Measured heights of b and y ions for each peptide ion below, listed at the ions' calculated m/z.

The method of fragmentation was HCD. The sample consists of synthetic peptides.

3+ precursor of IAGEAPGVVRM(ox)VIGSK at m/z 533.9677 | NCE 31
m/z 147.113 | height 8 | assignment y1
m/z 185.128 | height 35 | assignment b2
m/z 234.145 | height 7 | assignment y2
m/z 242.150 | height 5 | assignment b3
m/z 291.166 | height 17 | assignment y3
m/z 371.193 | height 2 | assignment b4
m/z 404.250 | height 6 | assignment y4
m/z 531.310 | height 2 | assignment y10^2
m/z 579.837 | height 51 | assignment y11^2
m/z 615.355 | height 35 | assignment y12^2
m/z 650.354 | height 1 | assignment y6
m/z 679.877 | height 8 | assignment y13^2
m/z 708.387 | height 100 | assignment y14^2
m/z 743.906 | height 74 | assignment y15^2
m/z 806.455 | height 2 | assignment y7
m/z 905.524 | height 2 | assignment y8
m/z 1061.614 | height 3 | assignment y10
m/z 1158.666 | height 7 | assignment y11
m/z 1196.646 | height 2 | assignment b12

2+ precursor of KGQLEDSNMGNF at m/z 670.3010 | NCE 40
m/z 166.086 | height 76 | assignment y1
m/z 186.124 | height 12 | assignment b2
m/z 280.129 | height 23 | assignment y2
m/z 314.182 | height 28 | assignment b3
m/z 337.151 | height 5 | assignment y3
m/z 427.266 | height 35 | assignment b4
m/z 502.229 | height 6 | assignment b9^2
m/z 556.309 | height 39 | assignment b5
m/z 671.336 | height 38 | assignment b6
m/z 758.368 | height 28 | assignment b7
m/z 872.411 | height 100 | assignment b8
m/z 1003.451 | height 6 | assignment b9
m/z 1060.473 | height 9 | assignment b10

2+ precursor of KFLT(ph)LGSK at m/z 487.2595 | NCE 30
m/z 147.113 | height 59 | assignment y1
m/z 234.145 | height 41 | assignment y2
m/z 276.171 | height 30 | assignment b2
m/z 291.166 | height 74 | assignment y3
m/z 389.255 | height 37 | assignment b3
m/z 404.250 | height 100 | assignment y4
m/z 423.212 | height 4 | assignment y7^2
m/z 585.264 | height 19 | assignment y5
m/z 698.348 | height 37 | assignment y6
m/z 740.374 | height 7 | assignment b6
m/z 827.406 | height 15 | assignment b7
m/z 845.417 | height 100 | assignment y7

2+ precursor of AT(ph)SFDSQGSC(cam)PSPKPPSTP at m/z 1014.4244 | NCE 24
m/z 116.071 | height 2 | assignment y1
m/z 217.118 | height 9 | assignment y2
m/z 401.203 | height 4 | assignment y4
m/z 487.159 | height 3 | assignment b4
m/z 498.256 | height 88 | assignment y5
m/z 602.186 | height 11 | assignment b5
m/z 626.351 | height 3 | assignment y6
m/z 670.319 | height 4 | assignment y13^2
m/z 689.218 | height 3 | assignment b6
m/z 713.835 | height 3 | assignment y14^2
m/z 723.404 | height 46 | assignment y7
m/z 771.349 | height 4 | assignment y15^2
m/z 810.436 | height 10 | assignment y8
m/z 817.276 | height 7 | assignment b7
m/z 844.883 | height 3 | assignment y16^2
m/z 888.399 | height 9 | assignment y17^2
m/z 906.369 | height 5 | assignment b17^2
m/z 907.488 | height 100 | assignment y9
m/z 1067.519 | height 28 | assignment y10
m/z 1121.360 | height 13 | assignment b10
m/z 1211.573 | height 43 | assignment y12
m/z 1305.445 | height 7 | assignment b12
m/z 1339.631 | height 9 | assignment y13
m/z 1426.663 | height 12 | assignment y14
m/z 1530.593 | height 21 | assignment b14
m/z 1541.690 | height 7 | assignment y15

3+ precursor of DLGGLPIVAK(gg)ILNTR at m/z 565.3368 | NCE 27
m/z 175.119 | height 6 | assignment y1
m/z 229.118 | height 26 | assignment b2
m/z 276.167 | height 8 | assignment y2
m/z 286.140 | height 5 | assignment b3
m/z 343.161 | height 8 | assignment b4
m/z 390.210 | height 13 | assignment y3
m/z 456.245 | height 5 | assignment b5
m/z 503.294 | height 11 | assignment y4
m/z 616.378 | height 8 | assignment y5
m/z 619.883 | height 100 | assignment y10^2
m/z 676.425 | height 11 | assignment y11^2
m/z 704.935 | height 6 | assignment y12^2
m/z 733.446 | height 82 | assignment y13^2
m/z 858.516 | height 13 | assignment y6
m/z 929.553 | height 18 | assignment y7
m/z 1028.621 | height 20 | assignment y8
m/z 1141.705 | height 5 | assignment y9
m/z 1238.758 | height 5 | assignment y10

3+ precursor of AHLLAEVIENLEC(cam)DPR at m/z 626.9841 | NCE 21
m/z 175.119 | height 2 | assignment y1
m/z 209.103 | height 4 | assignment b2
m/z 272.172 | height 78 | assignment y2
m/z 274.118 | height 3 | assignment y4^2
m/z 322.187 | height 4 | assignment b3
m/z 338.640 | height 4 | assignment y5^2
m/z 367.713 | height 14 | assignment b7^2
m/z 387.199 | height 9 | assignment y3
m/z 395.182 | height 6 | assignment y6^2
m/z 424.255 | height 25 | assignment b8^2
m/z 435.271 | height 4 | assignment b4
m/z 452.203 | height 12 | assignment y7^2
m/z 488.777 | height 23 | assignment b9^2
m/z 506.309 | height 6 | assignment b5
m/z 516.724 | height 11 | assignment y8^2
m/z 545.798 | height 30 | assignment b10^2
m/z 547.229 | height 49 | assignment y4
m/z 573.266 | height 8 | assignment y9^2
m/z 602.340 | height 30 | assignment b11^2
m/z 622.801 | height 1 | assignment y10^2
m/z 635.351 | height 31 | assignment b6
m/z 666.862 | height 7 | assignment b12^2
m/z 676.272 | height 96 | assignment y5
m/z 734.420 | height 100 | assignment b7
m/z 746.877 | height 3 | assignment b13^2
m/z 789.356 | height 23 | assignment y6
m/z 804.390 | height 7 | assignment b14^2
m/z 847.504 | height 42 | assignment b8
m/z 903.399 | height 37 | assignment y7
m/z 976.546 | height 19 | assignment b9
m/z 1032.442 | height 27 | assignment y8
m/z 1090.589 | height 20 | assignment b10
m/z 1145.526 | height 3 | assignment y9
m/z 1203.673 | height 5 | assignment b11
m/z 1332.716 | height 2 | assignment b12

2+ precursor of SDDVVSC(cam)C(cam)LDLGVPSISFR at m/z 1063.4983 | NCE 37
m/z 175.119 | height 15 | assignment y1
m/z 203.066 | height 11 | assignment b2
m/z 318.093 | height 79 | assignment b3
m/z 322.187 | height 5 | assignment y2
m/z 409.219 | height 17 | assignment y3
m/z 417.162 | height 21 | assignment b4
m/z 516.230 | height 5 | assignment b5
m/z 522.303 | height 4 | assignment y4
m/z 603.262 | height 1 | assignment b6
m/z 609.336 | height 4 | assignment y5
m/z 706.388 | height 100 | assignment y6
m/z 805.457 | height 8 | assignment y7
m/z 862.478 | height 35 | assignment y8
m/z 975.562 | height 36 | assignment y9
m/z 1090.589 | height 18 | assignment y10
m/z 1203.673 | height 9 | assignment y11
m/z 1363.704 | height 10 | assignment y12
m/z 1523.734 | height 8 | assignment y13
m/z 1610.766 | height 26 | assignment y14
m/z 1709.835 | height 6 | assignment y15

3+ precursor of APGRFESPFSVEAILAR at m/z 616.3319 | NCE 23
m/z 169.097 | height 3 | assignment b2
m/z 175.119 | height 5 | assignment y1
m/z 236.666 | height 1 | assignment y4^2
m/z 246.156 | height 19 | assignment y2
m/z 329.669 | height 1 | assignment b6^2
m/z 336.706 | height 4 | assignment y6^2
m/z 359.240 | height 27 | assignment y3
m/z 373.185 | height 5 | assignment b7^2
m/z 386.240 | height 12 | assignment y7^2
m/z 421.711 | height 23 | assignment b8^2
m/z 429.756 | height 6 | assignment y8^2
m/z 472.324 | height 40 | assignment y4
m/z 495.246 | height 36 | assignment b9^2
m/z 538.762 | height 45 | assignment b10^2
m/z 543.361 | height 76 | assignment y5
m/z 551.816 | height 26 | assignment y10^2
m/z 588.296 | height 33 | assignment b11^2
m/z 595.332 | height 5 | assignment y11^2
m/z 652.817 | height 59 | assignment b12^2
m/z 658.331 | height 6 | assignment b6
m/z 672.404 | height 100 | assignment y6
m/z 688.336 | height 35 | assignment b13^2
m/z 744.878 | height 10 | assignment b14^2
m/z 745.363 | height 28 | assignment b7
m/z 771.472 | height 24 | assignment y7
m/z 801.420 | height 5 | assignment b15^2
m/z 839.949 | height 5 | assignment y15^2
m/z 858.504 | height 38 | assignment y8
m/z 888.476 | height 3 | assignment y16^2
m/z 989.484 | height 15 | assignment b9
m/z 1005.573 | height 6 | assignment y9
m/z 1076.516 | height 12 | assignment b10
m/z 1102.625 | height 1 | assignment y10
m/z 1175.584 | height 5 | assignment b11

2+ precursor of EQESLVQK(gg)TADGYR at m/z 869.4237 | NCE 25
m/z 175.119 | height 12 | assignment y1
m/z 258.108 | height 17 | assignment b2
m/z 338.182 | height 4 | assignment y2
m/z 387.151 | height 8 | assignment b3
m/z 395.204 | height 35 | assignment y3
m/z 474.183 | height 5 | assignment b4
m/z 510.231 | height 15 | assignment y4
m/z 526.760 | height 3 | assignment y8^2
m/z 576.294 | height 4 | assignment y9^2
m/z 581.268 | height 22 | assignment y5
m/z 587.267 | height 15 | assignment b5
m/z 632.836 | height 5 | assignment y10^2
m/z 676.352 | height 8 | assignment y11^2
m/z 682.315 | height 45 | assignment y6
m/z 686.336 | height 14 | assignment b6
m/z 740.873 | height 28 | assignment y12^2
m/z 804.902 | height 4 | assignment y13^2
m/z 814.394 | height 4 | assignment b7
m/z 924.453 | height 52 | assignment y7
m/z 1052.512 | height 100 | assignment y8
m/z 1056.532 | height 9 | assignment b8
m/z 1151.580 | height 65 | assignment y9
m/z 1264.664 | height 18 | assignment y10
m/z 1343.644 | height 7 | assignment b11
m/z 1351.696 | height 26 | assignment y11
m/z 1480.739 | height 14 | assignment y12

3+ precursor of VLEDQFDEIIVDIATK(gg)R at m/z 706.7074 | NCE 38
m/z 175.119 | height 20 | assignment y1
m/z 213.160 | height 24 | assignment b2
m/z 342.202 | height 5 | assignment b3
m/z 351.716 | height 2 | assignment y5^2
m/z 417.257 | height 10 | assignment y2
m/z 457.229 | height 5 | assignment b4
m/z 518.305 | height 40 | assignment y3
m/z 585.288 | height 7 | assignment b5
m/z 589.342 | height 82 | assignment y4
m/z 702.426 | height 61 | assignment y5
m/z 732.356 | height 8 | assignment b6
m/z 817.453 | height 100 | assignment y6
m/z 847.383 | height 12 | assignment b7
m/z 916.521 | height 81 | assignment y7
m/z 976.426 | height 25 | assignment b8
m/z 1029.605 | height 41 | assignment y8
m/z 1089.510 | height 12 | assignment b9
m/z 1142.689 | height 10 | assignment y9
m/z 1271.732 | height 5 | assignment y10
m/z 1386.759 | height 7 | assignment y11
m/z 1533.827 | height 3 | assignment y12

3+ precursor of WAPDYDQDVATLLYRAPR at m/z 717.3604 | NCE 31
m/z 175.119 | height 2 | assignment y1
m/z 258.124 | height 14 | assignment b2
m/z 272.172 | height 2 | assignment y2
m/z 343.209 | height 2 | assignment y3
m/z 495.298 | height 1 | assignment y8^2
m/z 530.817 | height 4 | assignment y9^2
m/z 580.351 | height 22 | assignment y10^2
m/z 637.864 | height 14 | assignment y11^2
m/z 701.894 | height 37 | assignment y12^2
m/z 759.407 | height 26 | assignment y13^2
m/z 840.939 | height 59 | assignment y14^2
m/z 898.452 | height 47 | assignment y15^2
m/z 946.979 | height 100 | assignment y16^2
m/z 982.497 | height 9 | assignment y17^2

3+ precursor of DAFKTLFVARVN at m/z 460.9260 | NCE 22
m/z 133.061 | height 3 | assignment y1
m/z 187.071 | height 13 | assignment b2
m/z 230.137 | height 2 | assignment y4^2
m/z 232.129 | height 1 | assignment y2
m/z 279.672 | height 20 | assignment y5^2
m/z 334.140 | height 2 | assignment b3
m/z 338.687 | height 1 | assignment b6^2
m/z 353.206 | height 10 | assignment y6^2
m/z 388.230 | height 8 | assignment y3
m/z 412.221 | height 5 | assignment b7^2
m/z 459.267 | height 100 | assignment y4
m/z 460.272 | height 21 | assignment y8^2
m/z 462.235 | height 3 | assignment b4
m/z 524.319 | height 6 | assignment y9^2
m/z 558.336 | height 69 | assignment y5
m/z 563.282 | height 6 | assignment b5
m/z 575.324 | height 3 | assignment b10^2
m/z 597.853 | height 49 | assignment y10^2
m/z 624.859 | height 3 | assignment b11^2
m/z 633.372 | height 2 | assignment y11^2
m/z 676.366 | height 42 | assignment b6
m/z 705.404 | height 18 | assignment y6
m/z 818.488 | height 1 | assignment y7
m/z 823.435 | height 46 | assignment b7
m/z 919.536 | height 5 | assignment y8
m/z 922.503 | height 2 | assignment b8

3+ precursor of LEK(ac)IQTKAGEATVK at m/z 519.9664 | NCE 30
m/z 147.113 | height 10 | assignment y1
m/z 243.134 | height 18 | assignment b2
m/z 246.181 | height 5 | assignment y2
m/z 347.229 | height 2 | assignment y3
m/z 402.235 | height 4 | assignment y8^2
m/z 413.239 | height 18 | assignment b3
m/z 418.266 | height 5 | assignment y4
m/z 452.759 | height 4 | assignment y9^2
m/z 516.788 | height 9 | assignment y10^2
m/z 526.324 | height 3 | assignment b4
m/z 547.309 | height 1 | assignment y5
m/z 573.330 | height 26 | assignment y11^2
m/z 604.330 | height 10 | assignment y6
m/z 606.335 | height 2 | assignment b11^2
m/z 654.382 | height 2 | assignment b5
m/z 656.859 | height 1 | assignment b12^2
m/z 658.383 | height 100 | assignment y12^2
m/z 675.367 | height 20 | assignment y7
m/z 722.904 | height 71 | assignment y13^2
m/z 755.430 | height 1 | assignment b6
m/z 803.462 | height 6 | assignment y8
m/z 904.510 | height 8 | assignment y9
m/z 1032.568 | height 6 | assignment y10
m/z 1145.652 | height 3 | assignment y11

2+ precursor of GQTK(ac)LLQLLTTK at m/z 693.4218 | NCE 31
m/z 147.113 | height 10 | assignment y1
m/z 186.087 | height 45 | assignment b2
m/z 248.160 | height 21 | assignment y2
m/z 287.135 | height 14 | assignment b3
m/z 349.208 | height 56 | assignment y3
m/z 457.241 | height 7 | assignment b4
m/z 462.292 | height 29 | assignment y4
m/z 550.358 | height 7 | assignment y9^2
m/z 570.325 | height 9 | assignment b5
m/z 575.376 | height 32 | assignment y5
m/z 600.882 | height 17 | assignment y10^2
m/z 683.409 | height 5 | assignment b6
m/z 703.435 | height 44 | assignment y6
m/z 811.467 | height 3 | assignment b7
m/z 816.519 | height 97 | assignment y7
m/z 924.551 | height 4 | assignment b8
m/z 929.603 | height 100 | assignment y8
m/z 1037.635 | height 1 | assignment b9
m/z 1099.708 | height 40 | assignment y9
m/z 1200.756 | height 50 | assignment y10